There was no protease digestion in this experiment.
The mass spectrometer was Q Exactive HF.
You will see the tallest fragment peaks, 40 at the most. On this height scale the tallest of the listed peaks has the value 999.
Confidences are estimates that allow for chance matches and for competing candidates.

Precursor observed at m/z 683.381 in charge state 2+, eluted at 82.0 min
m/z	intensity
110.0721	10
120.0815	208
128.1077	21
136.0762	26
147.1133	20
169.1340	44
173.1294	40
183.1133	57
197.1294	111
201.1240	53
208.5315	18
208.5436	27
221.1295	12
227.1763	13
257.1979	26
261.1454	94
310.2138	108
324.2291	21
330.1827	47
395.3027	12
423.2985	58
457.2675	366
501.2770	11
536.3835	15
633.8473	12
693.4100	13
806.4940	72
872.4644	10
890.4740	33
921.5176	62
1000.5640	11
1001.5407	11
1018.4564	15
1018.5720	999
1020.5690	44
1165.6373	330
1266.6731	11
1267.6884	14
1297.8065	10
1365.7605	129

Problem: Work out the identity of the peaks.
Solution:
  147.1133 y1 +K
  693.4100 y5
  806.4940 y6 +I
  921.5176 y7 +D
  1018.5720 y8 +P
  1165.6373 y9 +F
  633.8473 y10^2 +T
  201.1240 b2 +VT
  1000.5640 y8-H2O
  1001.5407 y8-NH3
  501.2770 y8-NH3^2
  183.1133 b2-H2O
  330.1827 b3-H2O
  173.1294 a2
  1365.7605 prec
  227.1763 internal-II
  120.0815 immonium F
  136.0762 immonium Y

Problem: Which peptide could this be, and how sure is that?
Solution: VTFPDIIRNYK - very strong, 99%

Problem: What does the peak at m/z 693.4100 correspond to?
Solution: m/z 693.4100 represents y5, namely the last 5 residues (IRNYK), charge 1+.

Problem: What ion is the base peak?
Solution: Assignment for m/z 1018.5720: y8, i.e. the last 8 residues (PDIIRNYK), charge 1+.

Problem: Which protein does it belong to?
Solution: Signal transducer and activator of transcription 1-alpha/beta (STAT1, P42224), residues 642 to 652.